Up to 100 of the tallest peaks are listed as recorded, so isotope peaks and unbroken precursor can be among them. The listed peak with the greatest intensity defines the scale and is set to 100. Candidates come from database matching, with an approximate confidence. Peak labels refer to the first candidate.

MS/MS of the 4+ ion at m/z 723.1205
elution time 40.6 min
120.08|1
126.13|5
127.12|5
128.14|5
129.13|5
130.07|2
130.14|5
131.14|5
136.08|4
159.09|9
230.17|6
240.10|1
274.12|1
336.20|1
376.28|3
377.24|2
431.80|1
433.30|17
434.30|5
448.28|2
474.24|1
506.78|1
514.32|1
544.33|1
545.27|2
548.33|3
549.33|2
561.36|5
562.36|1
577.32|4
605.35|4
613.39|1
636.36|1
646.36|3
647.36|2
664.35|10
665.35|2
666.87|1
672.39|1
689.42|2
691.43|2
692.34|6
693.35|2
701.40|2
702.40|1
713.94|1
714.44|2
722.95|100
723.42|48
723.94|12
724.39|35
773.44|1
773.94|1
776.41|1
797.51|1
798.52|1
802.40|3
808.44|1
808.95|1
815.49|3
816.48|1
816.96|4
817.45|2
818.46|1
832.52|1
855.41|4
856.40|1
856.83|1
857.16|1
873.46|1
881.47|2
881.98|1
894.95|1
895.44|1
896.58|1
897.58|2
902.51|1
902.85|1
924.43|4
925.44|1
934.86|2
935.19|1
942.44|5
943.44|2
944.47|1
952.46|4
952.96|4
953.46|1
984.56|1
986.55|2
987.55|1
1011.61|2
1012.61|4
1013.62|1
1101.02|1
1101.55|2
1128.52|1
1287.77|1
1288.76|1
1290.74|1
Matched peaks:
mz,ion
376.28,y1+
433.30,y2+
561.36,y3+
689.42,y4+
986.55,y7+
773.44,y10++
816.96,y11++
881.47,y12++
474.24,b2+
545.27,b3+
692.34,b4+
855.41,b5+
942.44,b6+
1128.52,b7+
894.95,b11++
952.46,b12++
1101.02,b15++
544.33,y3-NH3+
672.39,y4-NH3+
808.44,y11-NH3++
924.43,b6-H2O+
664.35,a4+
274.12,int SW
647.36,int SSK[TMT6plex]D
120.08,Imm-F
136.08,Imm-Y
159.09,Imm-W
230.17,whole tag
126.13,reporter
127.12,reporter
128.14,reporter
129.13,reporter
130.14,reporter
131.14,reporter
434.30,y2+ iso1
562.36,y3+ iso1
665.35,a4+ iso1
693.35,b4+ iso1
773.94,y10++ iso1
808.95,y11-NH3++ iso1
817.45,y11++ iso1
925.44,b6-H2O+ iso1
943.44,b6+ iso1
952.96,b12++ iso1
953.46,b12++ iso2
987.55,y7+ iso1
Peptide candidates: {"[TMT6plex]-EDAFYSWESSK[TMT6plex]DPAEQQGK[TMT6plex]": "99%"}
Share of listed intensity explained: 36%
Cleavages seen: 14 of 18
Precursor neutral mass: 2888.453 Da
Order taken from the database: E1-D2, S10-K11, P13-E15

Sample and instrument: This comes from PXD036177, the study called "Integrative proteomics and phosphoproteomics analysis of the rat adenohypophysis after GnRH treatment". Sample source (organism): Rattus norvegicus. Experimental condition: material: adenohypophysis; multiplexed conditions: negative control and GnRH (gonadorelin) treated. enzyme=trypsin. Acquired on Q Exactive HF with HCD.